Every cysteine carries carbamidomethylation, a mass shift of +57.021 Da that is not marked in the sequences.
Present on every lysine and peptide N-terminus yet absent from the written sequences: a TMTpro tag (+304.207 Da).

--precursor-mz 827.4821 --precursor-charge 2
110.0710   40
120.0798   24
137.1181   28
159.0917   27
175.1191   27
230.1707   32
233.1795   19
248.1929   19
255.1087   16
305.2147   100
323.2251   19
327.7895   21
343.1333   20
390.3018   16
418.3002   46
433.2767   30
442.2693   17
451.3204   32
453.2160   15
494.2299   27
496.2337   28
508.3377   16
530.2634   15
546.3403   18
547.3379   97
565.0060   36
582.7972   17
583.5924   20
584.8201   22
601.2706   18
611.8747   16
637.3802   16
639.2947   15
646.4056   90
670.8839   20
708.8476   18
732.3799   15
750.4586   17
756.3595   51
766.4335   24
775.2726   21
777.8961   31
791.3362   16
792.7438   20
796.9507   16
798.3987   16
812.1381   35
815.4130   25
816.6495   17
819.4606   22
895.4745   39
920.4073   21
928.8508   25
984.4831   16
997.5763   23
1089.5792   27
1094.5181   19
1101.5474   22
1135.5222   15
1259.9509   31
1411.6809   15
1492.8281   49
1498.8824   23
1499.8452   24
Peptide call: LEVIEEEGK
P(correct): 0.99
Other possibilities: none found
Elemental formula: C61[13C]14H126N12[15N]4O24; Monoisotopic mass: 1652.9482 Da; Precursor error: +0.9 ppm; Backbone bonds with an ion: 8 of 8; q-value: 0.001; Precursor neutral mass: 1652.950 Da
Fragment assignments: 451.3204: y1, 508.3377: y2, 637.3802: y3, 766.4335: y4, 895.4745: y5, 418.3002: b1, 547.3379: b2, 646.4056: b3, 390.3018: a1, 305.2147: intact tag

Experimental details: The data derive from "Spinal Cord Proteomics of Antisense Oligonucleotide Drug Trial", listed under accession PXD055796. The sample material stems from Homo sapiens. Conditions of this sample: run type: fraction series; material: spinal cord tissue; extract: high-pH reversed-phase peptide fraction; fraction: 55. Protein digestion was performed with trypsin. Fragmentation was carried out by HCD, with Orbitrap Astral as the instrument.